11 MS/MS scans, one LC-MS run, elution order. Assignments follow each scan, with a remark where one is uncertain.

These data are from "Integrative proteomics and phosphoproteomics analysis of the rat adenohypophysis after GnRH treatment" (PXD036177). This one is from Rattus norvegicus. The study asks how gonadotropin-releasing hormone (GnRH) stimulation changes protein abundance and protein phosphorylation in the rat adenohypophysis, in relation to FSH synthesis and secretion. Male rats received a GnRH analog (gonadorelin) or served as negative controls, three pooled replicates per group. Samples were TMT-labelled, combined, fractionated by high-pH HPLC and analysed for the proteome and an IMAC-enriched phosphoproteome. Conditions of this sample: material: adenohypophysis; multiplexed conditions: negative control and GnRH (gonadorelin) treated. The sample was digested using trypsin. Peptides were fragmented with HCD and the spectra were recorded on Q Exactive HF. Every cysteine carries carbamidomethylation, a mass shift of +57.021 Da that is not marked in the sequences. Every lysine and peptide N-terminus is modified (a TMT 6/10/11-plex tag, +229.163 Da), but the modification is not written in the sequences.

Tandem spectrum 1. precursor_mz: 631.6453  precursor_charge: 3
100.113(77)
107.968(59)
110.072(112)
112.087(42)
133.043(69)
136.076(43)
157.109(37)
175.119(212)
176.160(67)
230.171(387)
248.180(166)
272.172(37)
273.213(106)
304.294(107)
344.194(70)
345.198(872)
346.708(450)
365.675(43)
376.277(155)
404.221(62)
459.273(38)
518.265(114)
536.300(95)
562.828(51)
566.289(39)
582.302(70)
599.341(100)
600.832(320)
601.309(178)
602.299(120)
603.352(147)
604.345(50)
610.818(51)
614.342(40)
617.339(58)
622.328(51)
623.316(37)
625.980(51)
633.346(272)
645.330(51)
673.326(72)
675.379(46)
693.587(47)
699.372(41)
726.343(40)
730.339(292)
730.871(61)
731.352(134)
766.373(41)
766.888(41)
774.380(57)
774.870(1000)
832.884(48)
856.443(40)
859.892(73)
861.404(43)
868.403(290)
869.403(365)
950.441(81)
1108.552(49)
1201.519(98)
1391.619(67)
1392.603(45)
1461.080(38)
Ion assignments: R-NH3 immonium (112.087), C(cam) immonium (133.043), y1-H2O (157.109), y1 (175.119), intact tag (230.171), b1 (345.198), y3 2+ (346.708), y4 2+ (404.221), y7 2+ (582.302), y8-NH3 2+ (602.299), y3-NH3 (675.379), y10 2+ (726.343), b5 (730.339), y11 2+ (774.870), y5-NH3 (950.441), b9 (1201.519)
Possible peptides:
1. DPCAGPVCDCKR	0.99
Theoretical neutral mass: 1891.9109 Da
Intensity explained: 47%
Bonds covered: 6 of 11
From protein: Voltage-dependent calcium channel subunit alpha-2/delta-1 (Cacna2d1, P54290)
Location: 820-831
Organism: Rattus norvegicus
Residues the ladder does not order: C3-G5, P6-C8, C10-K11

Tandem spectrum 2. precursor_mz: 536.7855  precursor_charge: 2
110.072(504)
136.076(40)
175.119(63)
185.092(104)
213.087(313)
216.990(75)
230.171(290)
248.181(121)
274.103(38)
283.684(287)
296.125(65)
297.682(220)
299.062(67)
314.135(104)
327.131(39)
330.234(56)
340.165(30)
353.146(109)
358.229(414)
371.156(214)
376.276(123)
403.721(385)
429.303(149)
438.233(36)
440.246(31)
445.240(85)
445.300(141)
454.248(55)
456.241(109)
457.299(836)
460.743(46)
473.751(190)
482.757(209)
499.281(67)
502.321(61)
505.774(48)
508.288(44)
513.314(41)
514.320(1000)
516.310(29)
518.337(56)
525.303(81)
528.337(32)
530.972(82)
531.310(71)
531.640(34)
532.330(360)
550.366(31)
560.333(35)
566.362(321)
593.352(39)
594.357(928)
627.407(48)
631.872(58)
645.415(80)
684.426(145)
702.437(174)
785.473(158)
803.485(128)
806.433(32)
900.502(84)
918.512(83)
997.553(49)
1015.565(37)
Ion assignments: Y immonium (136.076), y1 (175.119), intact tag (230.171), a2 (330.234), b2 (358.229)
Possible peptides:
1. AGDVYYR	0.80
2. something unlisted	0.20

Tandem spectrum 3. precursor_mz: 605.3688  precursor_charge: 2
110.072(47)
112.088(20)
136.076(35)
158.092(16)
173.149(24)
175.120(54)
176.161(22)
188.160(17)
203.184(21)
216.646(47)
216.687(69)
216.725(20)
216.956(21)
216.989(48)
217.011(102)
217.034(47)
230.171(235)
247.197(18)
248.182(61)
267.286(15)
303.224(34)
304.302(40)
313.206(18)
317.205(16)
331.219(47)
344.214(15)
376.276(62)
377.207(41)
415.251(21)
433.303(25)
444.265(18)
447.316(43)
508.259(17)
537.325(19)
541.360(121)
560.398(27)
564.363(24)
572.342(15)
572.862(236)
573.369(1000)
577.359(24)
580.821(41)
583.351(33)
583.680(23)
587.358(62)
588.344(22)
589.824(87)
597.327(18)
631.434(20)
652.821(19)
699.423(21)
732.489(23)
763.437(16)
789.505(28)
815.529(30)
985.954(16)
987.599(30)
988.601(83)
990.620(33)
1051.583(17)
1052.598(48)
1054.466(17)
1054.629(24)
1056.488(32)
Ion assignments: intact tag (230.171), a1 (303.224), b1 (331.219), y1 (376.276), y2 (447.316), y3 (560.398), prec-CH4SO 2+ (573.369), y4 (631.434), b5-CH4SO (699.423), y5 (732.489), b5 (763.437)
Possible peptides:
1. TM(ox)TALAK	0.90
Theoretical neutral mass: 1208.7204 Da
Intensity explained: 43%
Bonds covered: 6 of 6
Residues the ladder does not order: none

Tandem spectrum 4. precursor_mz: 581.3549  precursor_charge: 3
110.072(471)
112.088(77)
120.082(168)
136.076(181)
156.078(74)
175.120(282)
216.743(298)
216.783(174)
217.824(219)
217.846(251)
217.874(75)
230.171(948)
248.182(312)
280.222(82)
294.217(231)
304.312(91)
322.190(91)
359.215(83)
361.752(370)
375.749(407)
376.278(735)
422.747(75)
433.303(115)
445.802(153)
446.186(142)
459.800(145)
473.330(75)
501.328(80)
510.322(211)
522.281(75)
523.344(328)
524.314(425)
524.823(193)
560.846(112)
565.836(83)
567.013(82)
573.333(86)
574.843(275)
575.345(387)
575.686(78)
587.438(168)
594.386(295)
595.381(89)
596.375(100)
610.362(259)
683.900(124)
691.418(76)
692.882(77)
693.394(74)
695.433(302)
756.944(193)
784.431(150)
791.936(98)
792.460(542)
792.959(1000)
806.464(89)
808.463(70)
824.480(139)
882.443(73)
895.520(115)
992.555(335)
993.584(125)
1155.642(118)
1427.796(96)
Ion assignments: F immonium (120.082), Y immonium (136.076), intact tag (230.171), b1 2+ (294.217), b2 2+ (375.749), y1 (376.278), b4 2+ (459.800), y2 (523.344), b5 2+ (524.314), b6-H2O 2+ (565.836), b6 2+ (574.843), prec-H2O 3+ (575.345), prec-NH3 3+ (575.686), b1 (587.438), y3 (594.386), b7 2+ (610.362), b8 2+ (683.900), y4 (695.433), y5-H2O (806.464), y5 (824.480), y6 (895.520), y7 (992.555), y8 (1155.642)
Possible peptides:
1. KYPAETAFK	0.99
Theoretical neutral mass: 1741.0383 Da
Intensity explained: 47%
Bonds covered: 8 of 8
Residues the ladder does not order: none

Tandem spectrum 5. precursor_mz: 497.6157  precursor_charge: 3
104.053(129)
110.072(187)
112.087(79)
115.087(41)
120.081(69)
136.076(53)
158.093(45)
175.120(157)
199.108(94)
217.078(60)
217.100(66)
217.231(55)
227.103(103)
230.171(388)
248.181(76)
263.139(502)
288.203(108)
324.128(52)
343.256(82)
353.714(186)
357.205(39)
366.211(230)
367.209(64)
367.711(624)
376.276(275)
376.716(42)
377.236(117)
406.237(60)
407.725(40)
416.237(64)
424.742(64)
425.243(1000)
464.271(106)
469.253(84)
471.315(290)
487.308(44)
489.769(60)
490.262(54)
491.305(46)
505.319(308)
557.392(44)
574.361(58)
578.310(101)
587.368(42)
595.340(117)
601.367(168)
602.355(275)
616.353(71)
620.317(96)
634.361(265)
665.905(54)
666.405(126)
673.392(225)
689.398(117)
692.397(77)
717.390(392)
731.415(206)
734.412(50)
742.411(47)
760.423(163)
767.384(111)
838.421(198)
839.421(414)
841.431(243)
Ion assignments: M immonium (104.053), intact tag (230.171), b1 (343.256), y4-H2O 2+ (357.205), y4 2+ (366.211), y1 (376.276), b2 (471.315), y2-H2O (487.308), y2 (505.319), a3 (574.361), b3 (602.355), y3-H2O (616.353), y3 (634.361), b4 (673.392), y4 (731.415), b5-H2O (742.411), b5 (760.423)
Possible peptides:
1. LQMASPEEK	0.99
Theoretical neutral mass: 1489.8216 Da
Intensity explained: 32%
Bonds covered: 8 of 8
From protein: PCI domain-containing protein 2 (Pcid2, A0ABK0LYJ9)
Location: 41-49
Organism: Rattus norvegicus
Residues the ladder does not order: none

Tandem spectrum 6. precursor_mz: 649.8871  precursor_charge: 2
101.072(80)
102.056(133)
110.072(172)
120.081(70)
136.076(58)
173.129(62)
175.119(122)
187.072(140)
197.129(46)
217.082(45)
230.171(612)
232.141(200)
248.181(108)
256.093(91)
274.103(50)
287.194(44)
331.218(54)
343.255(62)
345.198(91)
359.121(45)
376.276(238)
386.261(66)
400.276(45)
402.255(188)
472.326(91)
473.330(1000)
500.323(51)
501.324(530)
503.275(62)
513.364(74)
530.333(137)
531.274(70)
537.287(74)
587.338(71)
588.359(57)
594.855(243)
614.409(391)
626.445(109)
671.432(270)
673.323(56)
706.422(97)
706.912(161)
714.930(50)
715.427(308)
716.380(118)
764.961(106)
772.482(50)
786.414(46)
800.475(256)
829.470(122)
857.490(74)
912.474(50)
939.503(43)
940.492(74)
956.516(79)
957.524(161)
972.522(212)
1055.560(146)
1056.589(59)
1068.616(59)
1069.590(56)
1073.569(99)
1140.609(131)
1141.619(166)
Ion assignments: E immonium (102.056), y1 (175.119), intact tag (230.171), y2 (232.141), b1 (343.255), b2 (400.276), b3 (513.364), b4 (626.445), y6 (673.323), y7 (786.414), y9 (956.516)
Possible peptides:
1. LGIIPNTEGR	0.90
Theoretical neutral mass: 1297.7557 Da
Intensity explained: 17%
Bonds covered: 6 of 9
From protein: NADPH:adrenodoxin oxidoreductase, mitochondrial (Fdxr, P56522)
Location: 380-389
Organism: Rattus norvegicus
Residues the ladder does not order: P5-E8

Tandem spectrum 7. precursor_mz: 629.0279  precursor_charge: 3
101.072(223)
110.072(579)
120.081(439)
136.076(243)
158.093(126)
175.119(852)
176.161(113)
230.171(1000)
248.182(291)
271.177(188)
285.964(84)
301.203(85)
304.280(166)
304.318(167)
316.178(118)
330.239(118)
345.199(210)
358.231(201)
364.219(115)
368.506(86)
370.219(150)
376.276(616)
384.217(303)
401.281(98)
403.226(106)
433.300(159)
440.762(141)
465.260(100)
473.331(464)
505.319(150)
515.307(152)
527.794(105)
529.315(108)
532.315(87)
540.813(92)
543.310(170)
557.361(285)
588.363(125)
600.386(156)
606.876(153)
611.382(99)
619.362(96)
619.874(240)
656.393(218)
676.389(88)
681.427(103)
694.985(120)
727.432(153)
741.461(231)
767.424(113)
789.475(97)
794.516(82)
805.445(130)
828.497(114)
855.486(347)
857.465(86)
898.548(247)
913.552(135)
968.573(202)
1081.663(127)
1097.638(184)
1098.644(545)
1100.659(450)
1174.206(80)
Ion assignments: Q immonium (101.072), H immonium (110.072), intact tag (230.171), b1 (301.203), y1 (376.276), b5 2+ (384.217), y5 2+ (403.226), y2 (433.300), b6 2+ (440.762), b3 (529.315), b8 2+ (540.813), y9-H2O 2+ (619.362), b5 (767.424), y5 (805.445)
Possible peptides:
1. ADLTHLLSPQM(ox)GK	0.99
Theoretical neutral mass: 1884.0545 Da
Intensity explained: 28%
Bonds covered: 7 of 12
From protein: Exportin-4 (Xpo4, A0ABK0LER7)
Location: 749-761
Organism: Rattus norvegicus
Residues the ladder does not order: D2-L3, T4-H5, L7-S8, P9-M11
Probably mixed in: QANLAQLLR, charge 2, m/z 628.39; its peaks: y1 (175.119), b3 (543.310), y5 (600.386), b4 (656.393), b5 (727.432), b6 (855.486), y8 (898.548), b7 (968.573), b8 (1081.663)

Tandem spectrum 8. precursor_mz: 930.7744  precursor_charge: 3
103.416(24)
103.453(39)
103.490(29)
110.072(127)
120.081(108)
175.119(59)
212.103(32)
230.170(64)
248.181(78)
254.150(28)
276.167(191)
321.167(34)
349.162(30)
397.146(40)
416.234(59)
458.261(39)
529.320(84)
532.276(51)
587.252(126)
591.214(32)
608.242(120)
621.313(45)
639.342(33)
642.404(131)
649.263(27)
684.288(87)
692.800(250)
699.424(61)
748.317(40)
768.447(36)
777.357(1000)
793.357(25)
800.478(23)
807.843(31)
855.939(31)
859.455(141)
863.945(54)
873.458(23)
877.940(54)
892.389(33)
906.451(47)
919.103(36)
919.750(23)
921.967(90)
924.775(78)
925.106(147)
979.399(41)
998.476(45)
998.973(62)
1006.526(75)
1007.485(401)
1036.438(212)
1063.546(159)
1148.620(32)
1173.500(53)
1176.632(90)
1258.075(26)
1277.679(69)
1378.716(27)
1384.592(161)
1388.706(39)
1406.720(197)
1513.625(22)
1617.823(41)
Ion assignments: H immonium (110.072), F immonium (120.081), y1 (175.119), PN internal (212.103), intact tag (230.170), y2 (276.167), PNH internal (349.162), HGSD internal (397.146), b2 (416.234), b3 (529.320), y11 2+ (587.252), PNHGSD internal (608.242), b4 (642.404), y13-NH3 2+ (684.288), y13 2+ (692.800), b5 (699.424), y14-H2O 2+ (748.317), y7 (777.357), y15 2+ (807.843), b6 (859.455), b14 2+ (877.940), y8 (892.389), b15 2+ (906.451), prec-H2O 3+ (924.775), prec-NH3 3+ (925.106), b17-H2O 2+ (998.476), b17-NH3 2+ (998.973), b7 (1006.526), b17 2+ (1007.485), y10 (1036.438), b8 (1063.546), y11 (1173.500), b9 (1176.632), b22 2+ (1258.075), b10 (1277.679), a11 (1378.716), y13 (1384.592), b11-H2O (1388.706), b11 (1406.720), y14 (1513.625), b13 (1617.823)
Possible peptides:
1. GELLGCFGLTEPNHGSDPGSMETR	0.99
Theoretical neutral mass: 2789.2952 Da
Intensity explained: 85%
Bonds covered: 17 of 23
From protein: Glutaryl-CoA dehydrogenase, mitochondrial (Gcdh, A6IY64)
Location: 180-203
Organism: Rattus norvegicus
Residues the ladder does not order: G1-E2, P12-N13, P18-E22

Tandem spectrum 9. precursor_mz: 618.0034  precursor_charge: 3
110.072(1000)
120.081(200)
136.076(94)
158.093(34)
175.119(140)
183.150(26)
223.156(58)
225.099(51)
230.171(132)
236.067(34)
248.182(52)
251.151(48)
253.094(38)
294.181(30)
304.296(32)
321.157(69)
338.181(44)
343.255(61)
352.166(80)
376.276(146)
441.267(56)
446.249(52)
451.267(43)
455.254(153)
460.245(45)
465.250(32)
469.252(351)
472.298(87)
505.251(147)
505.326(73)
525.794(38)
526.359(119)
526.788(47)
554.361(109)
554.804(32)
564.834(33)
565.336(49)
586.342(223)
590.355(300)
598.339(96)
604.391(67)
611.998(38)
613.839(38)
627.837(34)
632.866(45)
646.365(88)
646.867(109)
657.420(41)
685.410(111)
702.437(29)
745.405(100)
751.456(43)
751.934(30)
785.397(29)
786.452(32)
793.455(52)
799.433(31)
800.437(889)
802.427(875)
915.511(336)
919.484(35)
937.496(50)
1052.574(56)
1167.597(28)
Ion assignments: H immonium (110.072), F immonium (120.081), Y immonium (136.076), y1-NH3 (158.093), y1 (175.119), HL-CO internal (223.156), DH-CO internal (225.099), intact tag (230.171), HL internal (251.151), DH internal (253.094), y2-NH3 (321.157), y2 (338.181), b1 (343.255), GFF internal (352.166), y3 (451.267), b6-H2O 2+ (460.245), VDHL internal (465.250), b6 2+ (469.252), b2 (472.298), b7 2+ (525.794), y8 2+ (526.788), b3 (586.342), y4 (598.339), prec-H2O 3+ (611.998), b9 2+ (627.837), a4 (657.420), b4 (685.410), y5 (745.405), y6-NH3 (785.397), b5 (800.437), y6 (802.427), y7 (915.511), b6-H2O (919.484), b6 (937.496), y8 (1052.574), y9 (1167.597)
Possible peptides:
1. IENVDHLGFFIYR	0.99
Theoretical neutral mass: 1850.9882 Da
Intensity explained: 74%
Bonds covered: 12 of 12
From protein: Integral membrane protein 2B (Itm2b, Q5XIE8)
Location: 209-221
Organism: Rattus norvegicus
Residues the ladder does not order: none

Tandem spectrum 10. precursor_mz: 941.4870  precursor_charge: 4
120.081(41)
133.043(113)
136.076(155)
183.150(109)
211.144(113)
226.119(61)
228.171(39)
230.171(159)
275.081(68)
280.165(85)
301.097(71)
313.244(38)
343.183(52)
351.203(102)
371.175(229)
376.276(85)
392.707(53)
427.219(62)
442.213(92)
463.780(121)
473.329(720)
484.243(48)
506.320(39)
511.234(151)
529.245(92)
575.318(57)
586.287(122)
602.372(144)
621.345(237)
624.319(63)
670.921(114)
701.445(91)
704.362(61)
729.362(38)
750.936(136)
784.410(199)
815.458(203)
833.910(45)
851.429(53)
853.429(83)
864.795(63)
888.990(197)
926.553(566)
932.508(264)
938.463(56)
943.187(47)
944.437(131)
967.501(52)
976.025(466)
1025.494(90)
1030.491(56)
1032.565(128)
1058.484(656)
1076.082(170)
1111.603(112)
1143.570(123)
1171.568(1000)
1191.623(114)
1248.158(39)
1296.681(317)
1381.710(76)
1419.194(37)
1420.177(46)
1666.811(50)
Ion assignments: F immonium (120.081), C(cam) immonium (133.043), Y immonium (136.076), IP-CO internal (183.150), IP internal (211.144), PQ internal (226.119), intact tag (230.171), CN internal (275.081), PLC internal (371.175), y1 (376.276), PLCA internal (442.213), y6 2+ (463.780), y2 (473.329), b2 (506.320), PLCAS internal (529.245), CGK internal (575.318), y3 (602.372), b3 (621.345), y8 2+ (670.921), y4 (701.445), ECGK internal (704.362), y9 2+ (750.936), b4 (784.410), y10 2+ (815.458), y19 3+ (864.795), y11 2+ (888.990), y6 (926.553), y12 2+ (932.508), b5 (944.437), y13-NH3 2+ (967.501), y13 2+ (976.025), a6 (1030.491), y14 2+ (1032.565), b6 (1058.484), y15 2+ (1076.082), y16 2+ (1111.603), a7 (1143.570), b7 (1171.568), y17 2+ (1191.623), y18 2+ (1248.158), y19 2+ (1296.681), b9 (1381.710), b20 2+ (1419.194)
Possible peptides:
1. LYDYCNIPLCASLSSFECGKPQVEPK	0.99
Theoretical neutral mass: 3761.9076 Da
Intensity explained: 85%
Bonds covered: 22 of 25
From protein: Plasminogen (Plg, Q01177)
Location: 551-576
Organism: Rattus norvegicus
Residues the ladder does not order: L1-Y2, G19-K20, P21-Q22

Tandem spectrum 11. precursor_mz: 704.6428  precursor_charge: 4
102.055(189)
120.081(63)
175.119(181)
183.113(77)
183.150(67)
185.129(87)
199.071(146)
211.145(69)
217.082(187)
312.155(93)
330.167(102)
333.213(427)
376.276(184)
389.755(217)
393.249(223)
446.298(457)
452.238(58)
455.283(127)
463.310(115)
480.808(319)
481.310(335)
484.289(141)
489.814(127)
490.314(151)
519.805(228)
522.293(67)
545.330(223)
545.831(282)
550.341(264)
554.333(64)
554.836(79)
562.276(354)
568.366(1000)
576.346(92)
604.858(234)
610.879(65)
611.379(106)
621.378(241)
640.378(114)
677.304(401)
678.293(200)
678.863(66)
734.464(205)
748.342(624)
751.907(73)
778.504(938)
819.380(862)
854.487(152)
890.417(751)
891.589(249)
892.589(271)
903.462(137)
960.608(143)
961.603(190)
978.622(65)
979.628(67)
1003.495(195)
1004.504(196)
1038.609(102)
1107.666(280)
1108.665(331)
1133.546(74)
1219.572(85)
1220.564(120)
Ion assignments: E immonium (102.055), F immonium (120.081), y1 (376.276), y10 2+ (751.907), b7 (903.462)
Possible peptides:
1. DLSSAEAILALFPENFHQNLK	0.60
2. something unlisted	0.40
Probably mixed in: ILDPEGLALGAVIASSK, charge 3, m/z 704.76; its peaks: y2 (463.310), y3 (550.341), y4 (621.378), y5 (734.464), b6 (854.487), b8 (1038.609)